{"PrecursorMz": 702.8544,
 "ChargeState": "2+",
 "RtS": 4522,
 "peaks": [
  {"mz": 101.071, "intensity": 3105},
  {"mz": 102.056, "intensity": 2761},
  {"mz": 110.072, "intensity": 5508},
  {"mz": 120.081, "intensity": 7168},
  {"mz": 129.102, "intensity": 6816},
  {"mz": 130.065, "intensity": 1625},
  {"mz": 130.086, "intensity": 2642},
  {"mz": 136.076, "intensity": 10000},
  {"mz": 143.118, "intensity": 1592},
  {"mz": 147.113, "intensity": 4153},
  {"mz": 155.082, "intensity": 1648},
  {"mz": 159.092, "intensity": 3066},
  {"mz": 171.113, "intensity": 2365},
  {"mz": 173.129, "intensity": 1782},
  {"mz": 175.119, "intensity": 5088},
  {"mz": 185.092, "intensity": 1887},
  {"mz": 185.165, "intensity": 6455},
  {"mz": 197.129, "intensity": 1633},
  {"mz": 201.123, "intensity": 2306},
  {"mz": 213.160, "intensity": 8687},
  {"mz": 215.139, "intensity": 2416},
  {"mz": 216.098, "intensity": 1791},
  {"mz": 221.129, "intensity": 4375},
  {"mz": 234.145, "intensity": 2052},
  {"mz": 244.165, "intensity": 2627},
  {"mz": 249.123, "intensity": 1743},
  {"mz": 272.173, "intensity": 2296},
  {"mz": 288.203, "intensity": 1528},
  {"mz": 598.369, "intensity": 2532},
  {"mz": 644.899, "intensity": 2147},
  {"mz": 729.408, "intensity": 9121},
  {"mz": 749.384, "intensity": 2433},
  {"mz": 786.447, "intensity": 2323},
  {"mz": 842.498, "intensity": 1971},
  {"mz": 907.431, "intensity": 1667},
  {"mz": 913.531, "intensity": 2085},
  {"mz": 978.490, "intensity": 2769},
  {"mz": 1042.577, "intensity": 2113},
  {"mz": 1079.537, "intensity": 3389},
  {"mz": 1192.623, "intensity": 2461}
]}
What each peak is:
175.119,y1
288.203,y2
729.408,y6
842.498,y7
913.531,y8
1042.577,y9
216.098,b2
102.056,Imm-E
Call: NTM(ox)EALPAC(cam)LLR, 99%
Mods: oxidation on M3 and carbamidomethylation on C9
Molecular formula: C58H101N17O19S2
Mass error: +2.9 ppm
Backbone bonds with an ion: 7 of 11
Source protein: Thymidine kinase, cytosolic (TK1, P04183)
Protein positions: 71-82
Organism: Homo sapiens
Observed mass: 1403.694 Da
Stretches of unproven order: N1-T2, P7-L10

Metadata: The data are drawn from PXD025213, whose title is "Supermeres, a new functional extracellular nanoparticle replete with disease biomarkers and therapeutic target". organism=Homo sapiens. Enzymatic digestion was performed using trypsin. Acquired on Q Exactive Plus with HCD.